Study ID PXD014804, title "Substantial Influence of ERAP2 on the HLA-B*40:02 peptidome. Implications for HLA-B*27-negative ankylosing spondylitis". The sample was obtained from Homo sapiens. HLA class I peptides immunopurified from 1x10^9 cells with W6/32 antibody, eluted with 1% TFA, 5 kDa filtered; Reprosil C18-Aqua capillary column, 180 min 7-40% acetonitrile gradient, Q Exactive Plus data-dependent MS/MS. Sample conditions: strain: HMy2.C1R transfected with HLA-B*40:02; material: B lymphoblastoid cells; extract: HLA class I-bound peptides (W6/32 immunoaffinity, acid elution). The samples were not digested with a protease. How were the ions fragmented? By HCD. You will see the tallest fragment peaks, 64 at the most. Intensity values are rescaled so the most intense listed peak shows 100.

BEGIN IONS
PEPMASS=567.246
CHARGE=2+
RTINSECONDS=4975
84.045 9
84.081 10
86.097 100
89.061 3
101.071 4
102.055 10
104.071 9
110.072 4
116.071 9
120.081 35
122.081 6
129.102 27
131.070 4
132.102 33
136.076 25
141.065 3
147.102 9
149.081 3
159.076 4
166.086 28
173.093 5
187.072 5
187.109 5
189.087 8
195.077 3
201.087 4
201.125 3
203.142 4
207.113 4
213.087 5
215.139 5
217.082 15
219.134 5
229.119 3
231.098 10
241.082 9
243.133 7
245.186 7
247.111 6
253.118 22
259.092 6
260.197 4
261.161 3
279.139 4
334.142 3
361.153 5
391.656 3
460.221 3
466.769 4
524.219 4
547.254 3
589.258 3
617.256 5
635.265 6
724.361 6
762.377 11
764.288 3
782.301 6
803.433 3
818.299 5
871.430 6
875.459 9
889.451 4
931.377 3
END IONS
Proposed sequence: EEYGGVM[Oxidation]VSF 0.99
PTMs: oxidation on M7
Elemental formula: C50H72N10O18S
Theoretical neutral mass: 1132.4747 Da
Bond coverage: 5 of 9
Protein: Vigilin (HDLBP, Q00341)
Neutral mass: 1132.477 Da
Interpreted peaks: 120.08 = Imm-F, 166.09 = y1+, 136.08 = Imm-Y, 253.12 = y2+, 102.06 = a1+, 231.10 = a2+, 241.08 = b2-H2O+, 84.05 = Imm-E-H2O, 259.09 = b2+, 635.27 = b6+, 782.30 = b7+, 617.26 = b6-H2O+, 361.15 = int(GGVM[Oxidation]), 334.14 = int(M[Oxidation]VS), 764.29 = b7-H2O+